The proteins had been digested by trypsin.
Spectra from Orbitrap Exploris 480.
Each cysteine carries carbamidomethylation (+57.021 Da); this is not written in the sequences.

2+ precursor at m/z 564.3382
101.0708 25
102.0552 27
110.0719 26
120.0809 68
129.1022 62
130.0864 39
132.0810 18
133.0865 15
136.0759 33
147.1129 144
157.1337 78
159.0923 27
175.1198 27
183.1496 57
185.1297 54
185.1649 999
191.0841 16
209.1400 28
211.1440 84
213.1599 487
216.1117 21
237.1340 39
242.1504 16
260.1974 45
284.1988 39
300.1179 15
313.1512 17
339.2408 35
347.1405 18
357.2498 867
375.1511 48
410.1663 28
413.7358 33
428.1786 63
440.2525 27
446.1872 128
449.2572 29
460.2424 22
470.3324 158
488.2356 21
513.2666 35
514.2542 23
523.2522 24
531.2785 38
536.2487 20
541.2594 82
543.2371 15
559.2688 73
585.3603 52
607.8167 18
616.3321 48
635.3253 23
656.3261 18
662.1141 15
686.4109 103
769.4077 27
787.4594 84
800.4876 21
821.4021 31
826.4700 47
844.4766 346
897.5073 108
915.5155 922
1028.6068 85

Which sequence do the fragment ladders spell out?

The uncharged mass of the precursor at m/z 564.3382 (2+) is 1126.662 Da.

Beginning at water plus a proton (19.018), read the y ions from the C-terminus:
y1 147.1129: +128.0951 = K
y2 260.1974: +113.0845 = L/I
y3 357.2498: +97.0524 = P
y4 470.3324: +113.0826 = L/I
y5 585.3603: +115.0279 = D
y6 686.4109: +101.0506 = T
y7 787.4594: +101.0485 = T
y8 844.4766: +57.0172 = G
y9 915.5155: +71.0389 = A
y10 1028.6068: +113.0913 = L/I
End of the y ladder to MH+: 99.06 = V

b series, read from the N-terminus, starting from a proton (1.007):
b2 213.1599: +212.1526 = a gap that may be L/I + V (this step gives no order)
b3 284.1988: +71.0389 = A

The sequence assigned to this spectrum is VLAGTTDIPLK, and its computed mass is 1126.660 Da. The mass differences alone cannot distinguish L from I.

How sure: almost certain, 99%
What each peak is:
| m/z | ion |
|---|---|
| 129.1022 | y1-H2O |
| 130.0864 | y1-NH3 |
| 147.1129 | y1 |
| 157.1337 | LA-CO internal |
| 183.1496 | IP-CO internal |
| 185.1297 | LA internal |
| 185.1649 | a2 |
| 211.1440 | IP internal |
| 213.1599 | b2 |
| 242.1504 | LAG internal |
| 260.1974 | y2 |
| 284.1988 | b3 |
| 339.2408 | y3-H2O |
| 357.2498 | y3 |
| 375.1511 | GTTD internal |
| 413.7358 | y8-H2O++ |
| 449.2572 | y9-H2O++ |
| 470.3324 | y4 |
| 585.3603 | y5 |
| 686.4109 | y6 |
| 787.4594 | y7 |
| 826.4700 | y8-H2O |
| 844.4766 | y8 |
| 897.5073 | y9-H2O |
| 915.5155 | y9 |
| 1028.6068 | y10 |